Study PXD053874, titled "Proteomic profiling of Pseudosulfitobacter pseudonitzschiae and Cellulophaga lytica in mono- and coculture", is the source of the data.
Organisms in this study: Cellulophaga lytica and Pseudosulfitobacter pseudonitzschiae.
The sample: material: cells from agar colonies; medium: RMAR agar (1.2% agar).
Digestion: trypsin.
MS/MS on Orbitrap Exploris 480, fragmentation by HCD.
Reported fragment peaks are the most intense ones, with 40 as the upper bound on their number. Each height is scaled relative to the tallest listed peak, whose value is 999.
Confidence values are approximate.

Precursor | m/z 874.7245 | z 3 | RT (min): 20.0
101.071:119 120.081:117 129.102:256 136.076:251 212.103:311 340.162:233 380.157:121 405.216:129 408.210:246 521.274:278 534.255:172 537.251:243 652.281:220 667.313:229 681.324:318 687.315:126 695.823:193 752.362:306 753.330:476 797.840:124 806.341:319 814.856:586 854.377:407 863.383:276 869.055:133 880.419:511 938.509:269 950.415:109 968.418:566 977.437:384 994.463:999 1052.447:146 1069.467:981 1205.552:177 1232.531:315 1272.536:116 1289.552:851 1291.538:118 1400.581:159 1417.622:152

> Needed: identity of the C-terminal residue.
Lysine, symbol K.

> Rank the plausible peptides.
KFEEFAQNPNQGYTNTTDESSSK 0.99

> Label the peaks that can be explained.
y4 408.210 | y5 537.251 | y6 652.281 | y7 753.330 | y8 854.377 | y9 968.418 | y10 1069.467 | y11 1232.531 | y12 1289.552 | y13 1417.622 | y15++ 814.856 | b3 405.216 | b4 534.255 | b5 681.324 | b6 752.362 | b7 880.419 | b8 994.463 | b10 1205.552 | b11++ 667.313 | b12++ 695.823 | y1-H2O 129.102 | y9-H2O 950.415 | y10-NH3 1052.447 | y12-NH3 1272.536 | y13-NH3 1400.581 | y15-NH3++ 806.341 | b8-NH3 977.437 | b12-NH3++ 687.315 | prec-NH3+++ 869.055 | NP internal 212.103 | QNP internal 340.162 | Imm-Q 101.071 | Imm-F 120.081 | Imm-Y 136.076

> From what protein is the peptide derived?
DUF4834 domain-containing protein (Celly_2725, F0RAH9, Cellulophaga lytica), residues 43 to 65.

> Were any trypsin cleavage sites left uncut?
The count is 1, after K1.